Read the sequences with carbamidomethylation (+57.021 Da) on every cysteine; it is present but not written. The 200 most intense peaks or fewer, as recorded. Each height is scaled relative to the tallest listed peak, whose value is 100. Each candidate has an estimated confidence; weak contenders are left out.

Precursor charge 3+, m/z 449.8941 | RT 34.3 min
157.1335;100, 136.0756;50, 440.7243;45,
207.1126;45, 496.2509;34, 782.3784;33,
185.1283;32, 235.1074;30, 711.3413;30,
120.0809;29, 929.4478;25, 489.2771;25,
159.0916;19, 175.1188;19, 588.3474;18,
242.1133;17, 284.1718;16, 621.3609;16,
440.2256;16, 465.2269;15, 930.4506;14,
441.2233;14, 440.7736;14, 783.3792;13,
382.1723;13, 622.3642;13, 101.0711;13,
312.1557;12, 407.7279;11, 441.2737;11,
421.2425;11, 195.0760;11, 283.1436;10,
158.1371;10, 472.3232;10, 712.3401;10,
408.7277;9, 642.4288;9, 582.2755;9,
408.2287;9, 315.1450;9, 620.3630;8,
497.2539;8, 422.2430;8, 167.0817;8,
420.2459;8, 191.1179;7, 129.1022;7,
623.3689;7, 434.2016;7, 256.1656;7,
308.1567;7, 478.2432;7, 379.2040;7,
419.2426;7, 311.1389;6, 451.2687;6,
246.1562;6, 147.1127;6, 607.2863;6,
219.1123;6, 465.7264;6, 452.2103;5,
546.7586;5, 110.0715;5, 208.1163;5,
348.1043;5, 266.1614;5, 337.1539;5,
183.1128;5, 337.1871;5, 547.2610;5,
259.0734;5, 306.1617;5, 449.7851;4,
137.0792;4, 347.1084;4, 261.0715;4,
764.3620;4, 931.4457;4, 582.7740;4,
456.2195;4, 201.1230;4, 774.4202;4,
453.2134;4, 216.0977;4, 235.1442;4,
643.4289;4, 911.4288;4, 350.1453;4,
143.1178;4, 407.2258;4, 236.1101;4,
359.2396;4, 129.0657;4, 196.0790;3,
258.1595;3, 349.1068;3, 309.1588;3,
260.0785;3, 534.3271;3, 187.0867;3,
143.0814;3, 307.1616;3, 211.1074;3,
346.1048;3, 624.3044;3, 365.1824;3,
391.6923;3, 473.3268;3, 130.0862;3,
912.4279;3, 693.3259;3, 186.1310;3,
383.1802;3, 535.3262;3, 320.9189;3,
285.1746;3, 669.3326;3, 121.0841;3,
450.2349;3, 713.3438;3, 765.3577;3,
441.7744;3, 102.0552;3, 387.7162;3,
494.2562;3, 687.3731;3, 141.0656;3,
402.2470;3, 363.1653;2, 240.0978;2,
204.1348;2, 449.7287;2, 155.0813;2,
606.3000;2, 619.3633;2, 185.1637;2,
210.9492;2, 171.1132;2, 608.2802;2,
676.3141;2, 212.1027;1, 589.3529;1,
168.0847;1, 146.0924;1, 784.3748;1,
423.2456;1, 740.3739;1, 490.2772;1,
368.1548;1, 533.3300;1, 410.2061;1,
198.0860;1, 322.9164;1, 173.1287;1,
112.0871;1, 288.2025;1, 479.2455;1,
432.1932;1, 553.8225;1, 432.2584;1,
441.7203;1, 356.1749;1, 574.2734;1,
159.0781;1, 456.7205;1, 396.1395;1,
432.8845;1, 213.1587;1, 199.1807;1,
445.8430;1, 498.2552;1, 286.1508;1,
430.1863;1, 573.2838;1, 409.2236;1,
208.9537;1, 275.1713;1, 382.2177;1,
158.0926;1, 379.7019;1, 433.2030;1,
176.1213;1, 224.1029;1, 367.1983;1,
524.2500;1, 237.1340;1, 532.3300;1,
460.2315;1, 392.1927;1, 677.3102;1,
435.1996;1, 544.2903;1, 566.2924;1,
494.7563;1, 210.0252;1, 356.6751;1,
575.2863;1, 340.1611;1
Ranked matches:
1. AIAYFASQPDHK [very strong, 99%]
Calculated mass: 1346.6619 Da
Precursor mass error: -1.1 ppm
Cleavages seen: 9 of 11
Protein match: Glutamate decarboxylase (gad, P73043)
Residues: 446-457
Organism: Synechocystis sp.
Precursor neutral mass: 1346.660 Da
Interpreted peaks:
Q immonium: 101.0711
H immonium: 110.0715
F immonium: 120.0809
F immonium M+1: 121.0841
y1-H2O: 129.1022
y1-NH3: 130.0862
Y immonium: 136.0756
Y immonium M+1: 137.0792
int AS-H2O: 141.0656
y1: 147.1127
a2: 157.1335
a2 M+1: 158.1371
int AS: 159.0781
b2: 185.1283
b2 M+1: 186.1310
int FA-CO: 191.1179
int SQ-H2O: 198.0860
int AY-CO: 207.1126
int AY-CO M+1: 208.1163
int SQ: 216.0977
int FA: 219.1123
int AY: 235.1074
int AY M+1: 236.1101
b3: 256.1656
y2-H2O: 266.1614
int YF-CO: 283.1436
y2: 284.1718
y2 M+1: 285.1746
int YF: 311.1389
int PDH: 350.1453
y6++: 356.1749
y6++ M+1: 356.6751
y3-NH3: 382.1723
y7++: 391.6923
y7++ M+1: 392.1927
int FASQ: 434.2016
int AYFA: 453.2134
y8-H2O++: 456.2195
y8-H2O++ M+1: 456.7205
y8++: 465.2269
y8++ M+1: 465.7264
y4-H2O: 478.2432
y4-H2O M+1: 479.2455
y4: 496.2509
y4 M+1: 497.2539
y4 M+2: 498.2552
y9++: 546.7586
y9++ M+1: 547.2610
b5: 566.2924
y10++: 582.2755
y10++ M+1: 582.7740
y5-H2O: 606.3000
y5-NH3: 607.2863
y5: 624.3044
y6-H2O: 693.3259
y6: 711.3413
y6 M+1: 712.3401
y6 M+2: 713.3438
y7-H2O: 764.3620
y7: 782.3784
y7 M+1: 783.3792
y8-H2O: 911.4288
y8-H2O M+1: 912.4279
y8: 929.4478
y8 M+1: 930.4506
y8 M+2: 931.4457

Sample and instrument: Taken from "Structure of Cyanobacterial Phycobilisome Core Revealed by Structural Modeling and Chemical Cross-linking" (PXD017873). This one is from Synechocystis sp. PCC 6803 substr. GT-S. Sample details: treatment: BS3 chemical cross-linking. Proteins were subjected to digestion with trypsin. Mass spectrometer used: Q Exactive HF.